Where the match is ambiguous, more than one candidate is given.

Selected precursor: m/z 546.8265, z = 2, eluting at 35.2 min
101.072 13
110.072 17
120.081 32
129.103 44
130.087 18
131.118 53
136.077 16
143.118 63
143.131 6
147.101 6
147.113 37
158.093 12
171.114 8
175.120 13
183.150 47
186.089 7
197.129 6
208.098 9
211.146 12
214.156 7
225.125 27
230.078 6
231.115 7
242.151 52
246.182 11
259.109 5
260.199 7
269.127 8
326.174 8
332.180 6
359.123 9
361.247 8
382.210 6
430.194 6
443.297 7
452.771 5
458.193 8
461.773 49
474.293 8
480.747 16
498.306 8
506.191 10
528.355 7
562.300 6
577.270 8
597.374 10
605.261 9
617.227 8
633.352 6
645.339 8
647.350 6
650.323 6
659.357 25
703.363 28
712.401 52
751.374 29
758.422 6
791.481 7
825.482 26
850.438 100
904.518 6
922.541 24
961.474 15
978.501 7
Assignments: 147.113: y1; 260.199: y2; 361.247: y3; 498.306: y4; 597.374: y5; 712.401: y6; 825.482: y7; 922.541: y8; 461.773: y8^2+; 171.114: b2; 129.103: y1-H2O; 130.087: y1-NH3; 452.771: y8-H2O^2+; 143.118: a2; 326.174: int PID; 562.300: int PIDVH; 110.072: imm. H
Peptide: GIPIDVHTLK
Confidence: almost certain
Competing matches: none found
Calculated mass: 1091.6339 Da; Mass error: +4.2 ppm; Cleavages seen: 8 of 9; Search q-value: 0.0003; Source protein: ATPase expression protein 2, mitochondrial (AEP2, P22136); Species: Saccharomyces cerevisiae; Observed mass: 1091.638 Da

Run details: The sample was taken from Saccharomyces cerevisiae. The proteins were cleaved with trypsin. Peptide fragmentation: HCD.